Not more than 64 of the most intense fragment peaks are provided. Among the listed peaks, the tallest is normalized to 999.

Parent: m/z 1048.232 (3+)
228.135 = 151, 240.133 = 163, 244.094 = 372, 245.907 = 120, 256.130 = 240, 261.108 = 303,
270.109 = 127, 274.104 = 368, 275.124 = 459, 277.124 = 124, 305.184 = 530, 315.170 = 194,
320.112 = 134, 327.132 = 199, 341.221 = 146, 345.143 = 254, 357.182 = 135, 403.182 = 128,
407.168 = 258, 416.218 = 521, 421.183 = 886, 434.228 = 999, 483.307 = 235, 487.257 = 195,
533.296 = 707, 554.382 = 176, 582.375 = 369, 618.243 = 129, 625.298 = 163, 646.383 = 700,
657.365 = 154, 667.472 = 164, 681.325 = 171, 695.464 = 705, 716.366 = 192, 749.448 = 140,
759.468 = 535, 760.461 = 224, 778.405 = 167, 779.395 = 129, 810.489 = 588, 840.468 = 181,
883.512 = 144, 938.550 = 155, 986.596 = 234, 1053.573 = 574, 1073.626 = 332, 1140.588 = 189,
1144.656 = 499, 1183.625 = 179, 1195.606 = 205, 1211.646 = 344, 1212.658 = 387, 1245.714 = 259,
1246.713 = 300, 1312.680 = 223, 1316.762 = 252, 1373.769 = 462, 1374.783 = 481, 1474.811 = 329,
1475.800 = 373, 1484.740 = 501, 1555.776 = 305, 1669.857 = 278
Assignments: 305.184 (y3 +TGK), 434.228 (y4 +E), 533.296 (y5 +V), 646.383 (y6 +L), 759.468 (y7 +I), 986.596 (y9 +NI), 1073.626 (y10 +S), 1144.656 (y11 +A), 1245.714 (y12 +T), 1316.762 (y13 +A), 1373.769 (y14 +G), 1474.811 (y15 +T), 483.307 (b4), 582.375 (b5 +V), 695.464 (b6 +I), 810.489 (b7 +D), 938.550 (b8 +Q), 1053.573 (b9 +D), 1211.646 (b11 +SA), 1312.680 (b12 +T), 1484.740 (b14 +GD), 1555.776 (b15 +A), 416.218 (y4-H2O), 554.382 (a5), 228.135 (internal-VQ), 244.094 (internal-DQ), 274.104 (internal-DSA), 315.170 (internal-SNI), 341.221 (internal-QVI), 345.143 (internal-ATGD), 357.182 (internal-IDQ), 1212.658 (b11 isotope), 1246.713 (y12 isotope), 1374.783 (y14 isotope)
Candidate peptides: {"VRVQVIDQDSATGDALTGATASNIILVETGK": "99%"}
Modified residues: none | Chemical formula: C133H228N38O49 | Calculated mass: 3141.6517 Da | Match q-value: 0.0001 | Taxon: Kuenenia stuttgartiensis | Neutral mass: 3141.674 Da | Stretches of unproven order: V1-Q4, S10-A11, G13-D14, N23-I24, T29-K31

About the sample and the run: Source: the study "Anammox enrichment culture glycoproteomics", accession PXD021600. Organisms in this study: Candidatus Kuenenia stuttgartensis and Candidatus Brocadia sapporoensis. Conditions of this sample: material: enrichment culture biomass. Proteins were cut into peptides with trypsin. For these measurements the instrument was Q Exactive and fragmentation was done by HCD.